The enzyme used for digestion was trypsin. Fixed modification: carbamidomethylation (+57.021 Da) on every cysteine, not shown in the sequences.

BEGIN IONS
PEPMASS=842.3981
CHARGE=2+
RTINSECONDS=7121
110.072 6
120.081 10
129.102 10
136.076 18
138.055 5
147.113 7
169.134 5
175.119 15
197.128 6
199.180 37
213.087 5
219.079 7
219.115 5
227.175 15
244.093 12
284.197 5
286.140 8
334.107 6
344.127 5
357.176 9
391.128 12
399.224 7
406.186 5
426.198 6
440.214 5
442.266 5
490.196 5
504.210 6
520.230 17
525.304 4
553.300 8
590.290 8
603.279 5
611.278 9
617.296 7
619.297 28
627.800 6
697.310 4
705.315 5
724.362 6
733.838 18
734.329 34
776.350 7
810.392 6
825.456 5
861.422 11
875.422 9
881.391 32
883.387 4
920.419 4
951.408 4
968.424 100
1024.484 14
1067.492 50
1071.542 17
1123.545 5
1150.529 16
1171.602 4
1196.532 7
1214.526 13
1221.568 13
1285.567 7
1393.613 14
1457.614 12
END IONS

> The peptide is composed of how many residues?
Peptide length = 15 residues.

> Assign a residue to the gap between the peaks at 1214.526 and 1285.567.
The separation is 71.041, consistent with alanine (A) at residue mass 71.037.

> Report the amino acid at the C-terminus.
R = arginine.

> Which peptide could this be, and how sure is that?
LLGDAM(+15.99)VSFDVNCAR (high, 99%)

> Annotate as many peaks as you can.
ion	m/z
y8	968.424
y9	1067.492
a2	199.180
y6	734.329
y7	881.391
y5	619.297
y4	520.230
y10-CH4SO	1150.529
y1	175.119
b2	227.175
y13-CH4SO	1393.613
y11-CH4SO	1221.568
y10	1214.526
y13	1457.614
GDAM(+15.99) internal	391.128
GDA internal	244.093
imm F	120.081
LGDA internal	357.176
b6-CH4SO	553.300
LGD internal	286.140
b4	399.224
AM(+15.99) internal	219.079
y11	1285.567
b6	617.296
DAM(+15.99) internal	334.107
p-CH4SO^2+	810.392
b3	284.197
y3	406.186

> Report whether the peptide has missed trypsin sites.
There are none.